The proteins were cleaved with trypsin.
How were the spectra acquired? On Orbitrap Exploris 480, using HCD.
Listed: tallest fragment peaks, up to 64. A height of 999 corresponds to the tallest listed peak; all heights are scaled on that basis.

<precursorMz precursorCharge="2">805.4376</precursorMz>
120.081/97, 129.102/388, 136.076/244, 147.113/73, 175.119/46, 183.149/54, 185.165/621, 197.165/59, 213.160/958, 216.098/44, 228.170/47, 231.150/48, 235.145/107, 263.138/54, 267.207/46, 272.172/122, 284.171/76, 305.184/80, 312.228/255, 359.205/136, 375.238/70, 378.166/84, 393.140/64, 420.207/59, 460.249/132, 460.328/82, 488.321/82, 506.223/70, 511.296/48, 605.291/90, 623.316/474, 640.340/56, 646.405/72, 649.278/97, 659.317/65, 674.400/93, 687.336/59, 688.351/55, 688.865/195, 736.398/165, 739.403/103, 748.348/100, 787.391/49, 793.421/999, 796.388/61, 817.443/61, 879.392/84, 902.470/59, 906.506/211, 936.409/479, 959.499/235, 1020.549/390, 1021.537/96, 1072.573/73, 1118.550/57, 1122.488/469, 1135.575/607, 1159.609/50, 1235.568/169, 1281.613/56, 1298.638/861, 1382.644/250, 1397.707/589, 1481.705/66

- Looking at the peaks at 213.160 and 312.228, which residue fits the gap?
  Subtraction gives 99.068, which matches the residue mass of valine (V) (99.068).

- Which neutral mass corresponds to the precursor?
  Using (m/z − 1.00728) × 2, the mass is 1608.861 Da.

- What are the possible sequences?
  IVVYDNLGIYTSPR
How sure: 0.99

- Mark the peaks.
  175.119: y1 +R | 272.172: y2 +P | 359.205: y3 +S | 460.249: y4 +T | 623.316: y5 +Y | 736.398: y6 +I | 793.421: y7 +G | 906.506: y8 +L | 1020.549: y9 +N | 1135.575: y10 +D | 1298.638: y11 +Y | 1397.707: y12 +V | 213.160: b2 +IV | 312.228: b3 +V | 817.443: b7 | 1118.550: y10-17 | 1281.613: y11-17 | 687.336: b6-17 | 185.165: a2 | 235.145: int VY-28 | 263.138: int VY | 378.166: int VYD | 393.140: int YDN | 506.223: int YDNL | 136.076: immonium Y
Apparently also in the isolation window: KVFLWGMVNDDSAK, charge 2, m/z 805.41; its peaks: 147.113: y1 | 228.170: b2 | 305.184: y3 | 375.238: b3 | 420.207: y4 | 488.321: b4 | 649.278: y6 | 674.400: b5 | 748.348: y7 | 879.392: y8 | 936.409: y9 | 1122.488: y10 | 1235.568: y11 | 1382.644: y12 | 1481.705: y13